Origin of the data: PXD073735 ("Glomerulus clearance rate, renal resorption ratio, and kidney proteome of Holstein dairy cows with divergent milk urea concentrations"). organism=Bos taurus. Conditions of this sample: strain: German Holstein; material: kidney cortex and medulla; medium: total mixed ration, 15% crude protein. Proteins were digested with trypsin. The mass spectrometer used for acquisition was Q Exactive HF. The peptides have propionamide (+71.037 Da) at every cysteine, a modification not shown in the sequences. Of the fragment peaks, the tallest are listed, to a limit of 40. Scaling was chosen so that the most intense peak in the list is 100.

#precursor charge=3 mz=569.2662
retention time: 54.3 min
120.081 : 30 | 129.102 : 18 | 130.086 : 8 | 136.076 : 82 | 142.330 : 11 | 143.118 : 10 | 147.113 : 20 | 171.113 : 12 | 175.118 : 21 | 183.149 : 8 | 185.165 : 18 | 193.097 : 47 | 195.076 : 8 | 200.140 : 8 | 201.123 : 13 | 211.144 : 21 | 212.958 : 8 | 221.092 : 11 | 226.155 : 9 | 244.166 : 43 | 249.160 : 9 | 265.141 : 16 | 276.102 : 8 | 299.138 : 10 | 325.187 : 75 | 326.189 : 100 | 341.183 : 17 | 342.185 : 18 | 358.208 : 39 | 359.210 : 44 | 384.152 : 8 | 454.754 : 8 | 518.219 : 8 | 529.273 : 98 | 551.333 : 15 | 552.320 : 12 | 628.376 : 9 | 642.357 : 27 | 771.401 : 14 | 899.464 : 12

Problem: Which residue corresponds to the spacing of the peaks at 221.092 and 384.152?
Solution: The match is tyrosine (Y): gap 163.060, residue mass 163.063.

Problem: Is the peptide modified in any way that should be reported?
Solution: Yes, list oxidation on M6.

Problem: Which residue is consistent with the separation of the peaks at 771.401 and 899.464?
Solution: That is a gap of 128.063, so it matches glutamine (Q) (residue mass 128.059).

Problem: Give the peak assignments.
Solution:
y4: 529.273
Y immonium: 136.076
a2: 193.097
y5: 642.357
y1: 175.118
y4^2: 265.141
y6: 771.401
y7: 899.464
b2: 221.092
b3: 384.152

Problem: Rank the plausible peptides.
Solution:
  GYYYLM(ox)QELPQER (0.99)

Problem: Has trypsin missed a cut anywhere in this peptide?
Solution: Zero.